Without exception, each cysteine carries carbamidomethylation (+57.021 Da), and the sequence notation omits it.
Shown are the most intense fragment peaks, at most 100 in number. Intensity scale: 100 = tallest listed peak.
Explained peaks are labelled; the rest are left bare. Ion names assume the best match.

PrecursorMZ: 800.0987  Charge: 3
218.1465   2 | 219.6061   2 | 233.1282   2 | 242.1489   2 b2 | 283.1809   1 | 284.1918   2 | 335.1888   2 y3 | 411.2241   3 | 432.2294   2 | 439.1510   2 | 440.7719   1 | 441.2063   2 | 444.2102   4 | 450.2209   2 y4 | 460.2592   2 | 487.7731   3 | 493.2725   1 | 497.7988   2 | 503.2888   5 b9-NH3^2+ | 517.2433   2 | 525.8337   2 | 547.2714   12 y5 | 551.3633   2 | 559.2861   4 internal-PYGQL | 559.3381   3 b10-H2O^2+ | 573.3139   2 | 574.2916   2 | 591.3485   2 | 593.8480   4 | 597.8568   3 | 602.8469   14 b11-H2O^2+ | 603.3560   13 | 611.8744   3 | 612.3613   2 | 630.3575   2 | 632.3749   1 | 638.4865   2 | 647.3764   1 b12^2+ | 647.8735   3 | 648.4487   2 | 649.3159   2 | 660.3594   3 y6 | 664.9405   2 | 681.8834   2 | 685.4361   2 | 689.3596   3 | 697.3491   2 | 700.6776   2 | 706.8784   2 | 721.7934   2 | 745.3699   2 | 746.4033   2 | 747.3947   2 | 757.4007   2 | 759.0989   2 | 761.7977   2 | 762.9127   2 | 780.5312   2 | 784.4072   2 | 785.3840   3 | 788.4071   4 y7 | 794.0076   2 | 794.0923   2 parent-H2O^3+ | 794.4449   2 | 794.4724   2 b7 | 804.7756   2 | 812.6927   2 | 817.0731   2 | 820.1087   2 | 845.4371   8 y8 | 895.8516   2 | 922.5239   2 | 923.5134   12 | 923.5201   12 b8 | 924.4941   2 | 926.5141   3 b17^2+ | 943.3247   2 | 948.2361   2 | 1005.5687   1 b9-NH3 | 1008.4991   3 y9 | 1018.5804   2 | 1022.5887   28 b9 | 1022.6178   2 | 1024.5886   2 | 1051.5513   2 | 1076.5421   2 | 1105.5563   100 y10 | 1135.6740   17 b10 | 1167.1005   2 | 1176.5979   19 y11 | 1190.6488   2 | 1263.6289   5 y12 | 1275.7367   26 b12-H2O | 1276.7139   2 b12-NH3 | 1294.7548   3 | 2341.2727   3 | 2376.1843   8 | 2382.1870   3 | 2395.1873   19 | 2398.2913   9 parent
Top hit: QLKLPDVEVLSAPYGQLPDTSK (99%)
Modifications: none | Molecular formula: C108H176N26O35 | Precursor error: -2.0 ppm | Matched intensity: 60% | Bond coverage: 14 of 21 | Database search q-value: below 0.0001 | Organism: Caulobacter vibrioides | Order not shown by the fragments: Q1-L2, K3-V7, T20-K22

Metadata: The sample under study is from Caulobacter vibrioides NA1000. Sample conditions: strain: NA1000; material: whole cells. Digestion protease: trypsin. Run on timsTOF Pro.